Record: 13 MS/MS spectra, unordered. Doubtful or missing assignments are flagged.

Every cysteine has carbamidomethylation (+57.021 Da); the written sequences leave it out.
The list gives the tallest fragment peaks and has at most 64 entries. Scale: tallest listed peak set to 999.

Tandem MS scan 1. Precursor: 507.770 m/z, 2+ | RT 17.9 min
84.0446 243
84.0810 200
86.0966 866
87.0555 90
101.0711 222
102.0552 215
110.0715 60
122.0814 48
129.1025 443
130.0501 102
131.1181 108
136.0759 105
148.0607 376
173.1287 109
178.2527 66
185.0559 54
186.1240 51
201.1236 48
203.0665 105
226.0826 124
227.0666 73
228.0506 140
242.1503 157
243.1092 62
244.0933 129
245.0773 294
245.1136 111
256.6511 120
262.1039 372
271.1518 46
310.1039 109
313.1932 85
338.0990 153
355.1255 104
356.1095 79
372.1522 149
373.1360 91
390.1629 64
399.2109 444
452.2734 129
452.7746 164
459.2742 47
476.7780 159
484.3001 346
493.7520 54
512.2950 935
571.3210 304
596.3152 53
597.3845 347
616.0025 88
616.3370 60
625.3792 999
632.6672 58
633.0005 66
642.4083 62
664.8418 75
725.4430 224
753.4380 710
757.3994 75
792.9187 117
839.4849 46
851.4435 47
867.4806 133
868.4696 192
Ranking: {"RNQILQNE": "99%"}
Bonds covered: 6 of 7
Species: Homo sapiens
Order not fixed by the main ion series: R1-N2
Assignments: {"b5": 625.3792, "b4": 512.2950, "imm(L/I)": 86.0966, "b6": 753.4380, "b3": 399.2109, "y1": 148.0607, "y2": 262.1039, "a5": 597.3845, "a4": 484.3001, "y2-NH3": 245.0773, "imm(E-H2O)": 84.0446, "a6": 725.4430, "imm(Q)": 101.0711, "imm(E)": 102.0552, "internal QI": 242.1503, "y3-H2O": 372.1522, "b7": 867.4806, "y2-H2O": 244.0933, "b4^2": 256.6511, "y1-H2O": 130.0501, "y3-NH3": 373.1360, "imm(N)": 87.0555, "b5^2": 313.1932, "y3": 390.1629, "internal NQ": 243.1092, "y5": 616.3370, "b2": 271.1518, "a7": 839.4849}

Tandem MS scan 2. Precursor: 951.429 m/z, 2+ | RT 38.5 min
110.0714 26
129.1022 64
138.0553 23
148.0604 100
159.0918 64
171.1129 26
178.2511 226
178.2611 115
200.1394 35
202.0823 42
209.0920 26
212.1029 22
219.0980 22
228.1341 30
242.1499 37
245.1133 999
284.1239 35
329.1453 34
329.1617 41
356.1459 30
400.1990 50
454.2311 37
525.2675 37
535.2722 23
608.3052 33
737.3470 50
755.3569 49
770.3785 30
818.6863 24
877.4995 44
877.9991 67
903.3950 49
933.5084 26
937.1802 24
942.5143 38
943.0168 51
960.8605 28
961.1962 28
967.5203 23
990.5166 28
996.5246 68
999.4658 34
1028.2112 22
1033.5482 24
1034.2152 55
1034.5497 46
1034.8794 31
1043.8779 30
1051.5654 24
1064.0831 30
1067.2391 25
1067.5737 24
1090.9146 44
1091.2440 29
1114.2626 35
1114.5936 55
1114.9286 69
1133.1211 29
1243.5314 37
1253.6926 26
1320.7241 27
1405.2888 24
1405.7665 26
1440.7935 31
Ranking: {"AAWASSSAGNPADGLATEPE": "90%"}
Bonds covered: 6 of 19
Species: Homo sapiens
Order not fixed by the main ion series: A1-W3, S5-N10, P11-G14, L15-E18
Assignments: {"y2": 245.1133, "y1": 148.0604, "imm(W)": 159.0918, "b4": 400.1990, "b10": 903.3950, "b3": 329.1617, "internal PADGLA": 525.2675, "internal PADGL": 454.2311, "internal GLA": 242.1499, "b14": 1243.5314, "internal PAD": 284.1239, "y10": 999.4658, "y3-H2O": 356.1459}

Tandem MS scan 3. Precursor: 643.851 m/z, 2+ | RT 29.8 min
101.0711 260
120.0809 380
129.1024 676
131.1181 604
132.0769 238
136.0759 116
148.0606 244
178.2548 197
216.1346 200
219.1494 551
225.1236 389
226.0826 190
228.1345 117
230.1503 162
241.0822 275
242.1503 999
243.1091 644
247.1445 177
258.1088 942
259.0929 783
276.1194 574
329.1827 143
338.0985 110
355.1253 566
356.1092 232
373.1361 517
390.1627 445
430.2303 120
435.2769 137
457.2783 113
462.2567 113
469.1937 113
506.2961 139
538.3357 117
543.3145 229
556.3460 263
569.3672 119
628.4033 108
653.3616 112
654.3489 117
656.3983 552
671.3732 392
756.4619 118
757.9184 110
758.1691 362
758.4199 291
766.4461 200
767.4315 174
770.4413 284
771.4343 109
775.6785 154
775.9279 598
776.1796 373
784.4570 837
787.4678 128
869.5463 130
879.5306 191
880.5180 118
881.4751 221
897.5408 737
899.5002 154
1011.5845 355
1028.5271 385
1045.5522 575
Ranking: {"LQSKVDLLNQE": "99%"}
Bonds covered: 9 of 10
Species: Homo sapiens
Order not fixed by the main ion series: L1-Q2
Assignments: {"b2": 242.1503, "y2-H2O": 258.1088, "b7": 784.4570, "y2-NH3": 259.0929, "b8": 897.5408, "internal NQ": 243.1091, "y9": 1045.5522, "y2": 276.1194, "y3-NH3": 373.1361, "y3": 390.1627, "b6": 671.3732, "b2-NH3": 225.1236, "y9-NH3": 1028.5271, "b9": 1011.5845, "b5": 556.3460, "imm(Q)": 101.0711, "y1": 148.0606, "b7-H2O": 766.4461, "internal SK": 216.1346, "b8-H2O": 879.5306, "b7-NH3": 767.4315, "b3": 329.1827, "b9^2": 506.2961, "a8": 869.5463, "internal SKVD": 430.2303, "b8-NH3": 880.5180, "a7": 756.4619, "b6-NH3": 654.3489, "internal LN": 228.1345, "b5-H2O": 538.3357, "b4": 457.2783, "b6-H2O": 653.3616}

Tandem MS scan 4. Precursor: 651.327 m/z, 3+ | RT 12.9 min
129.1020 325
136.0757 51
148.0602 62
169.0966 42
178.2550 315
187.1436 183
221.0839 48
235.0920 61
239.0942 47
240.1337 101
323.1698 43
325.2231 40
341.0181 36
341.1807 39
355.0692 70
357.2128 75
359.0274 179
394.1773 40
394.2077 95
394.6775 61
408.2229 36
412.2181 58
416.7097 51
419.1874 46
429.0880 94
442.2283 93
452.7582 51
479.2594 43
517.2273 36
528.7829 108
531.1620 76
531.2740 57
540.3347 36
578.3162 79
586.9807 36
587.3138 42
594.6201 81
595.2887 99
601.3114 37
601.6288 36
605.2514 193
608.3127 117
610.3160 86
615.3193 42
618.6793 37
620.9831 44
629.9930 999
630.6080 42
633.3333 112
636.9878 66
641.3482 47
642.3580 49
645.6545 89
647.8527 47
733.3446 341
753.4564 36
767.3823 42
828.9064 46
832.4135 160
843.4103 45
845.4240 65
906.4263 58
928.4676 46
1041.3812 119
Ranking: {"TICRVTGGM(+15.99)KVKADRDE": "90%"}
Bonds covered: 7 of 16
Species: Homo sapiens
Order not fixed by the main ion series: T1-R4, V5-G8, M9-K10, A13-D14, R15-D16
Assignments: {"p-CH4SO^3": 629.9930, "y6": 733.3446, "y5": 605.2514, "a2": 187.1436, "y7": 832.4135, "p-NH3^3": 645.6545, "b11^2": 610.3160, "b8": 845.4240, "y1": 148.0602, "b4": 531.2740, "y7^2": 416.7097, "b9-CH4SO": 928.4676, "y3": 419.1874, "b11-H2O^2": 601.3114}

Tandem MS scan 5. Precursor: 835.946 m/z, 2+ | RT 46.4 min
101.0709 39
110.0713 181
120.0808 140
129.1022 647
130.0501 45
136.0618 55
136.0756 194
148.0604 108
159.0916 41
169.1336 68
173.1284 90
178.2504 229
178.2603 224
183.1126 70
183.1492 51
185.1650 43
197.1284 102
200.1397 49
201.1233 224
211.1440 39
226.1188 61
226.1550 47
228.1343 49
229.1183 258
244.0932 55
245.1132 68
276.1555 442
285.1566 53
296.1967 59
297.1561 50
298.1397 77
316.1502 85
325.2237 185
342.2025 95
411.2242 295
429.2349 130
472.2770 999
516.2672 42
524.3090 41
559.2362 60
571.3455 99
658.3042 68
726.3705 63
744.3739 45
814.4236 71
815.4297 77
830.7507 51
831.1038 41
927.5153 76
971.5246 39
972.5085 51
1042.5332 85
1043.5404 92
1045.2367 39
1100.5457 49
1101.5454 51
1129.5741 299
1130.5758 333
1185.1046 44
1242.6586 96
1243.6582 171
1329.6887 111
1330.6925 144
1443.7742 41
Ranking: {"LDLSLSDLNEVPVKE": "99%"}
Bonds covered: 11 of 14
Species: Homo sapiens
Order not fixed by the main ion series: L1-D2, N9-E10, P12-V13
Assignments: {"y4": 472.2770, "y2": 276.1555, "y10 M+1": 1130.5758, "y10": 1129.5741, "b4-H2O": 411.2242, "b2": 229.1183, "a2": 201.1233, "internal PVK": 325.2237, "y12 M+1": 1330.6925, "b4": 429.2349, "y12": 1329.6887, "y1": 148.0604, "internal VP": 197.1284, "y5": 571.3455, "y11": 1242.6586, "b3": 342.2025, "y9 M+1": 1043.5404, "y9": 1042.5332, "internal DLS": 316.1502, "internal DLS-H2O": 298.1397, "y8": 927.5153, "y7": 814.4236, "internal VP-CO": 169.1336, "b7-H2O": 726.3705, "internal VPV": 296.1967, "internal NE": 244.0932, "b10 M+1": 1101.5454, "internal LN": 228.1343, "b10": 1100.5457, "internal LN-CO": 200.1397, "b7": 744.3739, "y1-H2O": 130.0501, "b5-H2O": 524.3090}

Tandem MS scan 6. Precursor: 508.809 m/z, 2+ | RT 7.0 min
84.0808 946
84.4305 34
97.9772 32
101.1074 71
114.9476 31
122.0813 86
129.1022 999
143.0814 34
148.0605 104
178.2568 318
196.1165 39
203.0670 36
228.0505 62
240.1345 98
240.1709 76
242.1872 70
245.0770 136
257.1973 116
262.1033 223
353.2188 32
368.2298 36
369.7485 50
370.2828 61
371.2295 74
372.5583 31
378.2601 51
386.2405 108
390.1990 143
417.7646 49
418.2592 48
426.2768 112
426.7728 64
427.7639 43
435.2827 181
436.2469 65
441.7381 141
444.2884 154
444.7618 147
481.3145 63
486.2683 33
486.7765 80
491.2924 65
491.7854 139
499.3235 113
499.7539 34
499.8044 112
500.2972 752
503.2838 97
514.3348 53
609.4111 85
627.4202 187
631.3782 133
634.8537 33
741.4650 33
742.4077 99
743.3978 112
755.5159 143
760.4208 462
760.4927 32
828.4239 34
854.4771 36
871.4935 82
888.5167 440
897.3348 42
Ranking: {"KKEKLKNE": "99%"}
Bonds covered: 7 of 7
Species: Homo sapiens
Order not fixed by the main ion series: none
Assignments: {"imm(K-NH3)": 84.0808, "p-NH3^2": 500.2972, "y6": 760.4208, "y7": 888.5167, "y2": 262.1033, "b5": 627.4202, "b7^2": 435.2827, "y7^2": 444.7618, "y3": 390.1990, "b6": 755.5159, "y2-NH3": 245.0770, "y5": 631.3782, "b2": 257.1973, "internal KEKL": 499.3235, "y6-NH3": 743.3978, "b7-H2O^2": 426.2768, "p-H2O^2": 499.8044, "b3": 386.2405, "y1": 148.0605, "y6-H2O": 742.4077, "y4": 503.2838, "b5-H2O": 609.4111, "y7-NH3": 871.4935, "b2-NH3": 240.1709, "internal EKL": 371.2295, "a1": 101.1074, "internal KL": 242.1872, "y7-NH3^2": 436.2469, "b7-NH3^2": 426.7728, "internal KLK": 370.2828, "b4": 514.3348, "b6^2": 378.2601, "b6-NH3^2": 369.7485, "b3-H2O": 368.2298, "internal EKL-H2O": 353.2188}

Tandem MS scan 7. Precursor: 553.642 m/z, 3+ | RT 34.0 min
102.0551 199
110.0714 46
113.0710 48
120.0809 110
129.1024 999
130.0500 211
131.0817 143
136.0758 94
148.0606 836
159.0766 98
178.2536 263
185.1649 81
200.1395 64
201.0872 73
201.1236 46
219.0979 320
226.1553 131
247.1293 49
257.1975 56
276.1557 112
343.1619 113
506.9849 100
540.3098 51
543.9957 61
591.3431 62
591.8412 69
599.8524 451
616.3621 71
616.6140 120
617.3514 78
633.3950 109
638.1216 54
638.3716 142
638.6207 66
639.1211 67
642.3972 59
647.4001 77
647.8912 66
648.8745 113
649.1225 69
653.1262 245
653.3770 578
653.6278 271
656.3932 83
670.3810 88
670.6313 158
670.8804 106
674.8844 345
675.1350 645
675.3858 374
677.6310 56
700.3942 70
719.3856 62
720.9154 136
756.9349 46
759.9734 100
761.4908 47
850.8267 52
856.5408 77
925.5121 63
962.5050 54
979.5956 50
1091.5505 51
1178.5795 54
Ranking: {"LVRKPYVLNDLEAE": "90%"}
Bonds covered: 5 of 13
Species: Homo sapiens
Order not fixed by the main ion series: L1-V7, L8-D10
Assignments: {"y1": 148.0606, "b10^2": 599.8524, "y2": 219.0979, "y1-H2O": 130.0500, "imm(E)": 102.0551, "b12^2": 720.9154, "internal LND": 343.1619, "imm(Y)": 136.0758, "b11^2": 656.3932, "a2": 185.1649, "b7": 856.5408, "y2-H2O": 201.0872, "b10-NH3^2 M+1": 591.8412, "b10-NH3^2": 591.3431}

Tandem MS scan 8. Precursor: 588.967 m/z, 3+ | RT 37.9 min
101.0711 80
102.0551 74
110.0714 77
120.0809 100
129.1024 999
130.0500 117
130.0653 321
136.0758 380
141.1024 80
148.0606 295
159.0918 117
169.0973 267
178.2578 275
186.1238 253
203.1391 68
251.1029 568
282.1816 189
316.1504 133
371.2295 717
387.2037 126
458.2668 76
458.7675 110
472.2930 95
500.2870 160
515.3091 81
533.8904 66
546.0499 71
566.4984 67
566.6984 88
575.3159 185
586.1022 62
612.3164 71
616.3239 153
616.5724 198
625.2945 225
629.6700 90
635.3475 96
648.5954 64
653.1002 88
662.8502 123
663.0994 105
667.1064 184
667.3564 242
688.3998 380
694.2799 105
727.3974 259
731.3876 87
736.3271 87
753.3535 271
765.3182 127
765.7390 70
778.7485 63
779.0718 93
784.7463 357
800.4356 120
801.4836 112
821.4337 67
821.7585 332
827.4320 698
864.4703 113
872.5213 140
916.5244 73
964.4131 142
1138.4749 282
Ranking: {"SEHPDQAQAILSRLAE": "90%"}
Bonds covered: 7 of 15
Species: Homo sapiens
Order not fixed by the main ion series: S1-Q6, S12-A15
Assignments: {"y6": 688.3998, "y1": 148.0606, "y5": 575.3159, "b9": 964.4131, "y8": 872.5213, "b7": 765.3182, "y1-H2O": 130.0500, "y7": 801.4836, "b6": 694.2799, "imm(Q)": 101.0711, "imm(H)": 110.0714, "imm(E)": 102.0551}

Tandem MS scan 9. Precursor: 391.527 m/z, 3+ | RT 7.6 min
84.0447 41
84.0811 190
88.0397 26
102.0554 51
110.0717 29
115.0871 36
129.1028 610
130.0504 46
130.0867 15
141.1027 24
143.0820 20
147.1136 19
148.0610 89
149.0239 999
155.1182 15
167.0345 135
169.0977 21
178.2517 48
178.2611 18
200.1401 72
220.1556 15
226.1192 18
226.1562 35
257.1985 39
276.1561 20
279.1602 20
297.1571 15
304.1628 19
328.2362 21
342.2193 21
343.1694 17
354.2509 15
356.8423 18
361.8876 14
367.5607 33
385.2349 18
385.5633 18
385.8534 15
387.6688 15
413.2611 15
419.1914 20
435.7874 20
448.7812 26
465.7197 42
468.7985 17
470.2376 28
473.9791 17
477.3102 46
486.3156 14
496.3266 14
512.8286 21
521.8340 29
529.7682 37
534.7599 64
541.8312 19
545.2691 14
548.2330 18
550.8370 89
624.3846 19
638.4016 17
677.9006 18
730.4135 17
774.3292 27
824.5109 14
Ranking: {"NKRPEEDRE": "90%"}
Bonds covered: 7 of 8
Species: Homo sapiens
Order not fixed by the main ion series: P4-E5
Assignments: {"imm(K-NH3)": 84.0811, "y1": 148.0610, "imm(E)": 102.0554, "y1-H2O": 130.0504, "y7^2": 465.7197, "imm(E-H2O)": 84.0447, "y8^2": 529.7682, "y6": 774.3292, "imm(D)": 88.0397, "y3": 419.1914, "y2": 304.1628, "y4": 548.2330, "b2-NH3": 226.1192, "y6^2": 387.6688, "p-NH3^3": 385.8534}

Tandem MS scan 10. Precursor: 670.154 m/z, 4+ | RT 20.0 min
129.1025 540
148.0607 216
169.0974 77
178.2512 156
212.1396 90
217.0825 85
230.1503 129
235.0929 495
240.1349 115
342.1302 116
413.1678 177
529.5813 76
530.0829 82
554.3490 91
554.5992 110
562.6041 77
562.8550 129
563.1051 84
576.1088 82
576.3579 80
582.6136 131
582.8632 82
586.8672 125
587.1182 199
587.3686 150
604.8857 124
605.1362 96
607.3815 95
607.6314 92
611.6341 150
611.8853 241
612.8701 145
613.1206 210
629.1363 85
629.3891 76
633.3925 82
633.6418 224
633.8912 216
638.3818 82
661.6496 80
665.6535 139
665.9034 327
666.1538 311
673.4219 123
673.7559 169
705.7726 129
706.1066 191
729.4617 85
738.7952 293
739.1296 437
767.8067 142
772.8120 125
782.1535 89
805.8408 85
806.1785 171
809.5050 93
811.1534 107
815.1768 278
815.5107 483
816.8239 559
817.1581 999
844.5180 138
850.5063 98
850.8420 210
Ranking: {"KTPVKKKARKSAGAAKRKASGPPVSE": "60%"}
Assignments: {"y24^3 M+1": 817.1581, "y24^3": 816.8239, "y2": 235.0929, "b24^3 M+1": 815.5107, "p-NH3^4": 665.9034, "p-NH3^4 M+1": 666.1538, "b24^3": 815.1768, "y1": 148.0607, "y25^3 M+1": 850.8420, "y24^4 M+1": 613.1206, "y24^4": 612.8701, "p-H2O^4": 665.6535, "b2": 230.1503, "y25^3": 850.5063, "b2-H2O": 212.1396, "b23^3": 782.1535, "y2-H2O": 217.0825}

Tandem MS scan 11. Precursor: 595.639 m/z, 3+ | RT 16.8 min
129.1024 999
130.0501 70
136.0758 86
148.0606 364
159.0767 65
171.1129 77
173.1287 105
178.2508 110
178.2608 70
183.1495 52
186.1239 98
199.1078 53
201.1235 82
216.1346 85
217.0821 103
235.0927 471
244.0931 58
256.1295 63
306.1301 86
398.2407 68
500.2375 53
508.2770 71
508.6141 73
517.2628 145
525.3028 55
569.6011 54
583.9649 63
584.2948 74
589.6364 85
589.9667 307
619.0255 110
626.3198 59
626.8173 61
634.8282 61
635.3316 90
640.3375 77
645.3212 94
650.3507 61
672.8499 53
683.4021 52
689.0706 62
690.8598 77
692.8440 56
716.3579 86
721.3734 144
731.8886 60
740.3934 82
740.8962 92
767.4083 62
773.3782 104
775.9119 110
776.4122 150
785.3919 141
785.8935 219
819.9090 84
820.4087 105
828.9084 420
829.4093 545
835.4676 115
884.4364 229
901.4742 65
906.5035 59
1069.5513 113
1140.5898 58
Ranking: {"KSSVDQAGKYSKTVASE": "99%"}
Bonds covered: 13 of 16
Species: Homo sapiens
Order not fixed by the main ion series: S3-D5, S11-K12
Assignments: {"y16^2 M+1": 829.4093, "y2": 235.0927, "y16^2": 828.9084, "y1": 148.0606, "p-NH3^3": 589.9667, "y8": 884.4364, "y15^2 M+1": 785.8935, "b15^2 M+1": 776.4122, "b5": 517.2628, "y7": 721.3734, "y15^2": 785.3919, "y10": 1069.5513, "b15^2": 775.9119, "internal TV-CO": 173.1287, "y16-H2O^2 M+1": 820.4087, "b8": 773.3782, "y2-H2O": 217.0821, "internal GK": 186.1239, "b6": 645.3212, "b14^2 M+1": 740.8962, "y12^2 M+1": 635.3316, "imm(Y)": 136.0758, "y3": 306.1301, "b7": 716.3579, "p-H2O^3": 589.6364, "b2": 216.1346, "y16-H2O^2": 819.9090, "b14^2": 740.3934, "internal TV": 201.1235, "internal VA": 171.1129, "b12^2": 640.3375, "b13^2": 690.8598, "y1-H2O": 130.0501, "internal AS": 159.0767, "b9": 901.4742, "y12-NH3^2 M+1": 626.8173, "y12^2": 634.8282, "y12-NH3^2": 626.3198, "y11": 1140.5898, "internal DQ": 244.0931, "b2-NH3": 199.1078, "b5-NH3": 500.2375}

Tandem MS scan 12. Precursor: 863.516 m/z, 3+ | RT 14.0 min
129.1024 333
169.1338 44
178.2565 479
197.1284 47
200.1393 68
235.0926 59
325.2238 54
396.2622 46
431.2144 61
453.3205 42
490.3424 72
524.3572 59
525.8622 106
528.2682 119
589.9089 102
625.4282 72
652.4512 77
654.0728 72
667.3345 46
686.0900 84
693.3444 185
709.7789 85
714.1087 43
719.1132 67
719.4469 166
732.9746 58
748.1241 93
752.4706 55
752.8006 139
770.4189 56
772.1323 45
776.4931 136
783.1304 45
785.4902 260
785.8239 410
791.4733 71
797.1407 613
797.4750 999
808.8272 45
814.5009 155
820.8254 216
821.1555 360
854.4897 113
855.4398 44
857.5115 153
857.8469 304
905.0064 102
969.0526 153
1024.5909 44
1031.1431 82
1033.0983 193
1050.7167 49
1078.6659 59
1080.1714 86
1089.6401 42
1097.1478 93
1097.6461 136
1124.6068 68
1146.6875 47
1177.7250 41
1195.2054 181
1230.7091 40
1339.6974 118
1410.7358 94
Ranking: {"KAPVKKKAAKKAGGTPRKASGPPVSE": "99%"}
Bonds covered: 14 of 25
Species: Homo sapiens
Order not fixed by the main ion series: A8-K10, G13-T15, P16-G21, P23-V24, S25-E26
Assignments: {"y24^3 M+1": 797.4750, "y24^3": 797.1407, "y25^3 M+1": 821.1555, "p-NH3^3": 857.8469, "y25^3": 820.8254, "y21^2": 1033.0983, "y24^2": 1195.2054, "y20^2": 969.0526, "p-H2O^3": 857.5115, "y22^2 M+1": 1097.6461, "y5": 528.2682, "y14": 1339.6974, "b10^2": 525.8622, "y19^2": 905.0064, "b11^2": 589.9089, "y15": 1410.7358, "y22^2": 1097.1478, "b21^2": 1031.1431, "b6": 652.4512, "b12^2": 625.4282, "y11": 1124.6068, "b2": 200.1393, "y4": 431.2144, "y2": 235.0926, "b5": 524.3572, "b15^2": 732.9746, "internal PVK": 325.2238, "b10": 1050.7167, "y23^2": 1146.6875, "b4": 396.2622, "y21-NH3^2": 1024.5909, "internal PVKK": 453.3205, "b24^2": 1177.7250}

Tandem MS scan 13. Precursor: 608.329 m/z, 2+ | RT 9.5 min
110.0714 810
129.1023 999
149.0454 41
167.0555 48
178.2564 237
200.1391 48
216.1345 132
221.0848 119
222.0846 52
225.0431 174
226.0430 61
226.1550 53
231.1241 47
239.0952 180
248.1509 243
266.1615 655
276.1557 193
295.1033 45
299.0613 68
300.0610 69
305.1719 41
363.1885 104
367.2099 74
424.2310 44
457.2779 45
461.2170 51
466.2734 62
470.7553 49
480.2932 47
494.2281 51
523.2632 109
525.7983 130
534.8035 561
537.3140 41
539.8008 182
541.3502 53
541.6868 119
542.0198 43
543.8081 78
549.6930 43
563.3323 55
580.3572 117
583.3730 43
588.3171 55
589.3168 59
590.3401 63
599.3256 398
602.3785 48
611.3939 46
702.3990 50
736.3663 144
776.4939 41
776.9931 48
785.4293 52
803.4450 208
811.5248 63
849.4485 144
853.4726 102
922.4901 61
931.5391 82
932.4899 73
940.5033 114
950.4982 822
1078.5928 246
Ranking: {"HKTIKNMSKE": "99%"}
Bonds covered: 8 of 9
Species: Homo sapiens
Order not fixed by the main ion series: K5-N6
Assignments: {"y8": 950.4982, "imm(H)": 110.0714, "b2": 266.1615, "b9^2": 534.8035, "p-H2O^2": 599.3256, "y9": 1078.5928, "b2-H2O": 248.1509, "y2": 276.1557, "y9^2": 539.8008, "y6": 736.3663, "y7": 849.4485, "internal SK": 216.1345, "b9-H2O^2": 525.7983, "b8": 940.5033, "y3": 363.1885, "b7": 853.4726, "b3": 367.2099, "y8-H2O": 932.4899, "b8-H2O": 922.4901, "internal KNMS": 461.2170, "y4": 494.2281, "b8^2": 470.7553, "b4": 480.2932, "internal TIKN": 457.2779}

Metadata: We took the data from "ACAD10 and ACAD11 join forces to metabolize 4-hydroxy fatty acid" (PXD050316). Material from Homo sapiens was analysed. Recorded for this sample: material: cell lysate affinity pull-down; extract: anti-HA pull-down. The digesting enzyme was Glu-C. Instrument: Orbitrap Fusion Lumos; fragmentation: HCD.